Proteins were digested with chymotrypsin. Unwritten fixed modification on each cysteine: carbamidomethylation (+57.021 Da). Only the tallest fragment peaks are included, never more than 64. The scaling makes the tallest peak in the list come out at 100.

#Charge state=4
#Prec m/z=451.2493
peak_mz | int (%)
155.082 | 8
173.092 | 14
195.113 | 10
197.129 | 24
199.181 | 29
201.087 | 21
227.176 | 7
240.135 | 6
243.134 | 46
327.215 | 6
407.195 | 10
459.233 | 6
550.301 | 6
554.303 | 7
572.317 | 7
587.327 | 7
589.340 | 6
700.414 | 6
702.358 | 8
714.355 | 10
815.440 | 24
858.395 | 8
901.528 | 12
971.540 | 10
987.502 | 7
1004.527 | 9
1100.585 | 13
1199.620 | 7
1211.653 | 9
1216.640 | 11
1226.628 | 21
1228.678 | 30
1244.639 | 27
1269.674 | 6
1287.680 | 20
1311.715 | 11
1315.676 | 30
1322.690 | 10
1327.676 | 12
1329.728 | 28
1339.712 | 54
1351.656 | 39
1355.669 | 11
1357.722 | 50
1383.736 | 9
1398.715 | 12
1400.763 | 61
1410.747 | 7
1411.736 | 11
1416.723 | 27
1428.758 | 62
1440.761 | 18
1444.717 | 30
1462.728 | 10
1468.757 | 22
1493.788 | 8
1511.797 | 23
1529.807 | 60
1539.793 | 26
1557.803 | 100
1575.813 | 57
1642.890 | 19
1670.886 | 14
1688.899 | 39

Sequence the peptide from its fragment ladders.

The precursor at m/z 451.2493, charge 4+, has a neutral mass of 1800.968 Da.

Start at 1.007 (a proton) and follow the b series from the N-terminus:
b 327.215: +326.208 = a gap (residues unknown)
b 572.317: +245.102 = a gap that may be M + N (this step gives no order)
b 700.414: +128.097 = K
b 815.440: +115.026 = D
b 971.540: +156.100 = R
b 1100.585: +129.045 = E
b 1228.678: +128.093 = K
b 1357.722: +129.044 = E
b 1428.758: +71.036 = A
b 1557.803: +129.045 = E
b 1670.886: +113.083 = L/I
Beyond the last b ion, up to the whole peptide (MH+, less water): 113.08 = L/I

These singly charged ions give only part of the sequence: [326.208][245.102]KDREKEAELL. Any L could be I.

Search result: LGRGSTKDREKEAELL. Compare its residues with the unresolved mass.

Gap 326.208 -> LGR (326.207)
Gap 245.102 -> GST (245.101)
Total: 1800.969 Da calculated, 1800.968 Da from the precursor.

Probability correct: 0.99
Fragment annotation:
173.092 internal EA-CO
201.087 internal EA
227.176 y2-H2O
243.134 internal EL
327.215 b3
554.303 b6-H2O
572.317 b6
700.414 b7
815.440 b8
971.540 b9
1100.585 b10
1211.653 b11-NH3
1228.678 b11
1329.728 a12
1339.712 b12-H2O
1357.722 b12
1400.763 a13
1410.747 b13-H2O
1411.736 b13-NH3
1428.758 b13
1529.807 a14
1539.793 b14-H2O
1557.803 b14
1642.890 a15
1670.886 b15
1688.899 y15